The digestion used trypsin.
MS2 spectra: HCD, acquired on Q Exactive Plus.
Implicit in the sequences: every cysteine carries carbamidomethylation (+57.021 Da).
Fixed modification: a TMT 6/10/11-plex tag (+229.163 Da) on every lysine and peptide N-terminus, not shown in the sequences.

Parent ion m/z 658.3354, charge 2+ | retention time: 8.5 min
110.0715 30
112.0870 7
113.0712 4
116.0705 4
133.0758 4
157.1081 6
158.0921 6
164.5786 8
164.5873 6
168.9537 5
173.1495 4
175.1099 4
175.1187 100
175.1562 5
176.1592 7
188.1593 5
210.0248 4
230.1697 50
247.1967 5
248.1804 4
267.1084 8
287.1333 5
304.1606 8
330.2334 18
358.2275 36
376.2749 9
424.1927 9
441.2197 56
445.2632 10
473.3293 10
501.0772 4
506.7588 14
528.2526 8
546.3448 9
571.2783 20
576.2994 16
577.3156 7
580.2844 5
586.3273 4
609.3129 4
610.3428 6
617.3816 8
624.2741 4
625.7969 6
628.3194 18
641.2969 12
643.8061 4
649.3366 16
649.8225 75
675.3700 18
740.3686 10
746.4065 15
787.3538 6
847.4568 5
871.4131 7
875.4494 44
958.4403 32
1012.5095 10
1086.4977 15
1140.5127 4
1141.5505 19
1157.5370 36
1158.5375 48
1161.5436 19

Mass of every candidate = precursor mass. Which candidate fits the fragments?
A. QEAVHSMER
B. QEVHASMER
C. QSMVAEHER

C; QSMVAEHER. Totals of matched b and y ions: 8 for A, 8 for B and 17 for C.

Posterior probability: 0.99
Assigned peaks: y1 175.1187 | y2 304.1606 | y3 441.2197 | y5 641.2969 | y6 740.3686 | y7 871.4131 | y8 958.4403 | b1 358.2275 | b2 445.2632 | b3 576.2994 | b4 675.3700 | b5 746.4065 | b6 875.4494 | b7 1012.5095 | b7²⁺ 506.7588 | b8 1141.5505 | b8²⁺ 571.2783 | y1-H2O 157.1081 | y1-NH3 158.0921 | y2-NH3 287.1333 | y3-NH3 424.1927 | y5-NH3 624.2741 | a1 330.2334 | a6 847.4568 | parent-NH3²⁺ 649.8225 | int(EH) 267.1084 | immonium H 110.0715 | immonium R-NH3 112.0870 | whole tag 230.1697